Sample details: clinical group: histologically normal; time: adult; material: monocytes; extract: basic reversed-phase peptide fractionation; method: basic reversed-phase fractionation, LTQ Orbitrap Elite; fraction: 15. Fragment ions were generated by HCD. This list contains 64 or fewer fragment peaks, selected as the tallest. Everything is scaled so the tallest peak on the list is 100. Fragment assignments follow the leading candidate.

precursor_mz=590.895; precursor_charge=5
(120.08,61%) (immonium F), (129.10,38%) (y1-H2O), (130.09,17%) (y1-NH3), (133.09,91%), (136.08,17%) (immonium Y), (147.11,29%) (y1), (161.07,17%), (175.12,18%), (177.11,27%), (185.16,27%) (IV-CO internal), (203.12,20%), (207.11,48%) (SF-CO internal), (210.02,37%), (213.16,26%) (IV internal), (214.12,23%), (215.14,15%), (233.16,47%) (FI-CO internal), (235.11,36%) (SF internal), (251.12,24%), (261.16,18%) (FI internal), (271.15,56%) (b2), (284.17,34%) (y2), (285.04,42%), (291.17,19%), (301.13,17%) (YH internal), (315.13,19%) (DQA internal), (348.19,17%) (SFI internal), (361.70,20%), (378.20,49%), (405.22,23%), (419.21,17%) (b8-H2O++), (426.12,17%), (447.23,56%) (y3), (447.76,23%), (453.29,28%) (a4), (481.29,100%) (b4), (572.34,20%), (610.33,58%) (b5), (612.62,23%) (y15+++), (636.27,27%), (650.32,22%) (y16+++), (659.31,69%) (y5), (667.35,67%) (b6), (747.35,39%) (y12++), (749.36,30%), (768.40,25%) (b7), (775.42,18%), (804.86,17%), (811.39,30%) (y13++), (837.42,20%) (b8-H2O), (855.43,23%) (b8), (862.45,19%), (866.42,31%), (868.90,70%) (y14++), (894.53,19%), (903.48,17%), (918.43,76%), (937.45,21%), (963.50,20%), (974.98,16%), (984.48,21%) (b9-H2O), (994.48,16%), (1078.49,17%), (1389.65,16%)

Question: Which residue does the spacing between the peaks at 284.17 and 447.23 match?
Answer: They sit 163.06 apart, and that matches tyrosine (Y) (residue mass 163.06).

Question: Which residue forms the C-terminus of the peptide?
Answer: Lysine (K).

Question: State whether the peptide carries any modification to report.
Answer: Yes. Mods: carbamylation on the N-terminus and carbamidomethylation on C19.

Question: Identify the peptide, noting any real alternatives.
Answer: (carb)-ARPLEGTSFIVDQANRPHC(cam)VPDYHK (0.99)